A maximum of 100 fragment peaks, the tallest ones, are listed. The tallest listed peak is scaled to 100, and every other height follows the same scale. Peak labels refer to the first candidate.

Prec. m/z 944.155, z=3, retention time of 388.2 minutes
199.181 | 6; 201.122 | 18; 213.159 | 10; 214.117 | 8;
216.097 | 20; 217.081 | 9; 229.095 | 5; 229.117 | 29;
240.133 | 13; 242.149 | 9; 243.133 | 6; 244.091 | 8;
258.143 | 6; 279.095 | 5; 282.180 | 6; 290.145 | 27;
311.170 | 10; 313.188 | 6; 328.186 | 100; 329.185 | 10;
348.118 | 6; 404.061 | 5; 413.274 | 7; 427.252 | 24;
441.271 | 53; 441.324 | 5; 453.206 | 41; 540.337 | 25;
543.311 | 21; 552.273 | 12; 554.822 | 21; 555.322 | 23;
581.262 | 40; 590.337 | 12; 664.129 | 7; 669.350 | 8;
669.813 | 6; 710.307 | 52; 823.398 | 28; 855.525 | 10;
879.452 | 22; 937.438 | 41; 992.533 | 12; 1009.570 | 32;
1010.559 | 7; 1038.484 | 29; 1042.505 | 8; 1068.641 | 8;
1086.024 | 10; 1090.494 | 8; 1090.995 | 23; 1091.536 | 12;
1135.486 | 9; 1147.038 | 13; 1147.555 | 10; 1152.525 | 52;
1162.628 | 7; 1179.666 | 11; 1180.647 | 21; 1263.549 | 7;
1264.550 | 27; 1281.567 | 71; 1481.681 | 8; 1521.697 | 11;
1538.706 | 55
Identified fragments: 290.145 is y2+ +DR, 453.206 is y3+ +Y, 581.262 is y4+ +Q, 710.307 is y5+ +E, 823.398 is y6+ +L, 937.438 is y7+ +N, 1038.484 is y8+ +T, 1152.525 is y9+ +N, 1281.567 is y10+ +E, 1481.681 is y12+ +SI, 1538.706 is y13+ +G, 229.117 is b2+ +LD, 328.186 is b3+ +V, 441.271 is b4+ +L, 540.337 is b5+ +V, 1009.570 is b10+, 1179.666 is b12+ +VA, 1135.486 is y9-NH3+, 1263.549 is y10-H2O+, 1264.550 is y10-NH3+, 879.452 is b9-NH3+, 992.533 is b10-NH3+, 201.122 is a2+, 413.274 is a4+, 213.159 is int(VL), 214.117 is int(VN), 216.097 is int(NT), 240.133 is int(LGS-H2O), 242.149 is int(AGI), 243.133 is int(IE), 244.091 is int(EN), 258.143 is int(LGS), 279.095 is int(YD), 427.252 is int(DVLV)
Top candidate: LDVLVNNAGIVALGSIENTNLEQYDR (99%)
Chemical formula: C122H200N34O43 | Calculated mass: 2829.4509 Da | From protein: Uncharacterized protein (TRIADDRAFT_63298, B3RXK7) | Position in protein: 76-101 | Order taken from the database: L1-D2, N6-I10, V11-A12, S15-I16, D25-R26

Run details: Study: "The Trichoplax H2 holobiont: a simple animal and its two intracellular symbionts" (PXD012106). This sample is of Trichoplax sp. H2 origin. Digestion of the proteins employed trypsin. Acquisition: HCD on Q Exactive.